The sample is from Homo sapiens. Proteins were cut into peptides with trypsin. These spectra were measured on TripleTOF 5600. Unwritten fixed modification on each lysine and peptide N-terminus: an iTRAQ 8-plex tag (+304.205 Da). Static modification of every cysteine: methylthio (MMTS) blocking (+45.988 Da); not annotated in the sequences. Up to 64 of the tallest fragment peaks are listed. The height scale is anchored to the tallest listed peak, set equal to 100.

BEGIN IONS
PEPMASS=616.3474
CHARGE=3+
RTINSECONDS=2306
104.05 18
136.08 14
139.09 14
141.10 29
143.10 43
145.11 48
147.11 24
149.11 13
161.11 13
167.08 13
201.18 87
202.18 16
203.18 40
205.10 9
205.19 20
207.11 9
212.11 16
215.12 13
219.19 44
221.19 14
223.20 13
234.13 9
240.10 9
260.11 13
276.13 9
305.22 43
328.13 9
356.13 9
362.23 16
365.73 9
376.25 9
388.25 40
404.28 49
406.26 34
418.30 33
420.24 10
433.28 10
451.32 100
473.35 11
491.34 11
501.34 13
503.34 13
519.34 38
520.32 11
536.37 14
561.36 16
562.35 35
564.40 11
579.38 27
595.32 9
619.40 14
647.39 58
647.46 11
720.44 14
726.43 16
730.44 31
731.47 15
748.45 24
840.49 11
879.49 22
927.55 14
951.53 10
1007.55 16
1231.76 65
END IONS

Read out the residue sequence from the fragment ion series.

With a charge of 3+, the precursor at m/z 616.3474 amounts to 1846.020 Da as a neutral molecule.

y series (read from the C-terminus; start 19.018, water plus a proton):
y1 451.32: +432.30 = K(+304.21)
y2 579.38: +128.06 = Q
y3 726.43: +147.05 = F
y4 840.49: +114.06 = N
What is left from the last y ion to MH+: 1006.54 = a gap that this step does not resolve

b series, read from the N-terminus, beginning at a proton (1.007):
b1 406.26: +405.25 = T with the terminal +304.21
b2 519.34: +113.08 = L/I
b3 647.39: +128.05 = Q
b4 748.45: +101.06 = T
b5 879.49: +131.04 = M
b6 1007.55: +128.06 = Q

We match the spectrum to TLQTMQNFQK, calculated mass 1846.023 Da. The steps do not tell L from I, so the letters chosen there are not shown by the ladders.

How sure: 99%
Matched peaks:
451.32  y1
647.39  b3
519.34  b2
562.35  y2-NH3
406.26  b1
730.44  b4-H2O
579.38  y2
748.45  b4
879.49  b5
104.05  imm. M
726.43  y3
1007.55  b6
619.40  a3
501.34  b2-H2O
491.34  a2
840.49  y4
951.53  y5-NH3